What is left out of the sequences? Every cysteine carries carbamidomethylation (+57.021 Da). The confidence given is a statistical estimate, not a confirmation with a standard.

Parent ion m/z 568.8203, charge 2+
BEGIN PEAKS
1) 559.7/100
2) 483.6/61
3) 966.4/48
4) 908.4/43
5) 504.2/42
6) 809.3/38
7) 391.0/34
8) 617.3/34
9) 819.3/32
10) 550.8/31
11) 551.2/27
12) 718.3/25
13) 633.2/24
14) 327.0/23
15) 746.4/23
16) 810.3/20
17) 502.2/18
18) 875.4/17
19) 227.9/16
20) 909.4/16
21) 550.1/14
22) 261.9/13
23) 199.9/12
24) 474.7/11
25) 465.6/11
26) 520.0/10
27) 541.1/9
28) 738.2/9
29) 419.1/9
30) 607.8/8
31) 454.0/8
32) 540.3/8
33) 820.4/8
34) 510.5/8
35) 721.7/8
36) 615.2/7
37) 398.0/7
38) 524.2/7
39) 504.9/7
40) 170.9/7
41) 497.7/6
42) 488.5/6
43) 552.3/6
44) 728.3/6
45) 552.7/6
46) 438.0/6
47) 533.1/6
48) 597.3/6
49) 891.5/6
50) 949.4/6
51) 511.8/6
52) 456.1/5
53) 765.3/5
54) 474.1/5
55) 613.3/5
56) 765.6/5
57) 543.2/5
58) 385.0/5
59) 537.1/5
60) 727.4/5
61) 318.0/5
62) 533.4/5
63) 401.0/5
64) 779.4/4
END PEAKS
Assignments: 318.0 (b3), 391.0 (y3), 419.1 (b4), 474.7 (y8-H2O++), 483.6 (y8++), 502.2 (b5-H2O), 504.2 (y4), 520.0 (b5), 559.7 (p-H2O++), 615.2 (b6-H2O), 617.3 (y5), 633.2 (b6), 718.3 (y6), 728.3 (b7-H2O), 746.4 (b7), 819.3 (y7), 820.4 (y7 isotope), 875.4 (b8), 949.4 (y8-NH3), 966.4 (y8)
Sequence: AVFTTLLESR (0.99)
PTMs: none | Elemental formula: C51H85N13O16 | Calculated monoisotopic mass: 1135.6237 Da | Precursor error: +2.0 ppm | Explained intensity: 53% | Order not fixed by the main ion series: A1-V2, S9-R10

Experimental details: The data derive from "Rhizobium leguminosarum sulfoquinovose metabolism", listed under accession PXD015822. This sample is of Rhizobium cf. leguminosarum origin. Whole-cell lysates in SDS buffer, acetone precipitation, urea/thiourea resuspension, TCEP reduction, chloroacetamide alkylation, overnight trypsin digestion, C18 StageTip cleanup; label-free DDA on LTQ Orbitrap Elite. Sample conditions: material: whole cell lysate; treatment: sulfoquinovose. The proteins underwent trypsin digestion. Acquired on LTQ Orbitrap Elite with CID. Fragments were measured at unit resolution, so match them within 0.5 m/z.